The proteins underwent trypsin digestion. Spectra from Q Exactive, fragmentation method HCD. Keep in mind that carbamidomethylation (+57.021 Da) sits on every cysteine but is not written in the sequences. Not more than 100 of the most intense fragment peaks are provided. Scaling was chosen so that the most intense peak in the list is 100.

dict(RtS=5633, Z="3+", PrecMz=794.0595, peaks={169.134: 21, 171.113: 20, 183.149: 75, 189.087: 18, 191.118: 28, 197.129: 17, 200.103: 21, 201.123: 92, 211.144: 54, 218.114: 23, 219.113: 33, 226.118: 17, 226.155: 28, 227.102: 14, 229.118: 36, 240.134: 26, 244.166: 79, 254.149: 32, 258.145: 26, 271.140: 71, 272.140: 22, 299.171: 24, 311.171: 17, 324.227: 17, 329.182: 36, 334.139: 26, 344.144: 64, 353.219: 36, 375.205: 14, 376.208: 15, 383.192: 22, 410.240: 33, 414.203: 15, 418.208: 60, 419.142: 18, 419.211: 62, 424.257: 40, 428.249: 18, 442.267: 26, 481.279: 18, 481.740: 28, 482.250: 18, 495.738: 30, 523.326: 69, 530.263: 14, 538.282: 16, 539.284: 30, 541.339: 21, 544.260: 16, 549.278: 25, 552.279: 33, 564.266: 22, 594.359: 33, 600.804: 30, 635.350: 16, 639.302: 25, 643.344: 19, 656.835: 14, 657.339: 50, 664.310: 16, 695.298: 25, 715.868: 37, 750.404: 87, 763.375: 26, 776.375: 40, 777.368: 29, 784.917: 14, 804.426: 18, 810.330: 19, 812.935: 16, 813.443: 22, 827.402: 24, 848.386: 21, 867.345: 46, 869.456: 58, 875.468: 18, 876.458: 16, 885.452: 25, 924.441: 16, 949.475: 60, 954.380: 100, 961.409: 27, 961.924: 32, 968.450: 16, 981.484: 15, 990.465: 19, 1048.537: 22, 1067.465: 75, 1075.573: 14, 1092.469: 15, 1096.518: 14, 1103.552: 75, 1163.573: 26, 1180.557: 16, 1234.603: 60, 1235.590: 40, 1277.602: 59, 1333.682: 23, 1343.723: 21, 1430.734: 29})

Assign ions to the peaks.
m/z 564.266: y5
m/z 695.298: y6 +M
m/z 810.330: y7 +D
m/z 867.345: y8 +G
m/z 954.380: y9 +S
m/z 1067.465: y10 +L
m/z 1180.557: y11 +I
m/z 1277.602: y12 +P
m/z 639.302: y12 2+
m/z 777.368: y14 2+ +YL
m/z 219.113: b2 +FA
m/z 334.139: b3 +D
m/z 827.402: b7
m/z 414.203: b7 2+
m/z 990.465: b8 +Y
m/z 495.738: b8 2+
m/z 1103.552: b9 +L
m/z 552.279: b9 2+
m/z 600.804: b10 2+ +P
m/z 657.339: b11 2+ +I
m/z 258.145: y2-H2O
m/z 191.118: a2
m/z 324.227: int. LPI
m/z 428.249: int. ADLK

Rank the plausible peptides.
FADLKDHYLPILSGDMSSNEK
ID confidence: 90%
Not ruled out: n/a

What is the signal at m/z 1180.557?
m/z 1180.557, ion y11, the last 11 residues (ILSGDMSSNEK), charge 1+.